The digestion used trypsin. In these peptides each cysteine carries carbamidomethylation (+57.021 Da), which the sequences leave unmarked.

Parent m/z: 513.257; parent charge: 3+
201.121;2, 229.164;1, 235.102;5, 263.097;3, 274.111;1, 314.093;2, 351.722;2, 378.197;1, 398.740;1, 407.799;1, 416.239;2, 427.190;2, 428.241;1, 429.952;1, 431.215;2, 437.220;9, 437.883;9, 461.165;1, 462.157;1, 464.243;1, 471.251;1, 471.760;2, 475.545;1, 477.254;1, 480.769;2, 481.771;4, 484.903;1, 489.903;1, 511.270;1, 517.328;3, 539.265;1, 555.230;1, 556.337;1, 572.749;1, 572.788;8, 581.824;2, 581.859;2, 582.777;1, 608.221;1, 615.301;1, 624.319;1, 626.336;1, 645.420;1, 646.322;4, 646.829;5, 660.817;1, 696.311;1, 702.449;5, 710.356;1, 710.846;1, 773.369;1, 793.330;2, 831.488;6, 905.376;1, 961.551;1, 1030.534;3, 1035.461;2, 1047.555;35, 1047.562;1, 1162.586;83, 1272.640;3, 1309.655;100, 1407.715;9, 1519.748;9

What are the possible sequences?
EVFDSEEGKELKK - secure

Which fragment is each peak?
201.121  a2
351.722  y6^2
437.220  y11^3
471.760  y8-H2O^2
480.769  y8^2
517.328  y4
572.788  y10-H2O^2
645.420  y5
646.322  y11-H2O^2
646.829  y11-H2O^2 iso1
702.449  y6
831.488  y7
1030.534  y9-NH3
1047.562  y9
1162.586  y10
1309.655  y11